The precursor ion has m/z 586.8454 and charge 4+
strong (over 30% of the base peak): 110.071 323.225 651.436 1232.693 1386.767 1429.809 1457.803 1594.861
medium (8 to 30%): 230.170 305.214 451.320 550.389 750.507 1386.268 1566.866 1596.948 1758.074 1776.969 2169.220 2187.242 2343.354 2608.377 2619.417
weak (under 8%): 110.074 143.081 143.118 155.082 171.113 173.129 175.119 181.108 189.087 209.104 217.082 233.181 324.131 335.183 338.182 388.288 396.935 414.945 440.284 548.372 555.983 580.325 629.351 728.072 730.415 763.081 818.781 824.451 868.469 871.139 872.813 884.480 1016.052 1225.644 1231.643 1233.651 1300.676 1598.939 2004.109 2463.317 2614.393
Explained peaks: y1 (451.320) | y2 (550.389) | y3 (651.436) | y4 (750.507) | b2 (171.113) | b9 (1232.693) | b11 (1386.767) | b12 (1457.803) | b13 (1594.861) | b15-H2O (1776.969) | a2 (143.118) | a12 (1429.809) | a13 (1566.866) | PG internal (155.082) | AH-CO internal (181.108) | ES-CO internal (189.087) | AH internal (209.104) | ES internal (217.082) | HVT internal (338.182) | H immonium (110.071) | whole tag (305.214)
Putative peptide: AVAREESGK[+304.2071]PGAHVTVK[+304.2071]
Estimated probability: 0.99
Close rivals: n/a
Cleavages seen: 8 of 16; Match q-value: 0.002; Precursor neutral mass: 2343.352 Da

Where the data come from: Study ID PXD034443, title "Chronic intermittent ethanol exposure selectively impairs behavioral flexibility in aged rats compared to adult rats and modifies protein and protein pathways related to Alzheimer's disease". Species of origin: Rattus norvegicus. Conditions of this sample: material: hippocampus; time: young adult (8 weeks old at start); tmt mix: ethanol gavage and water gavage rats; fraction: 1. The digestion used trypsin. Analysis was carried out on Q Exactive HF.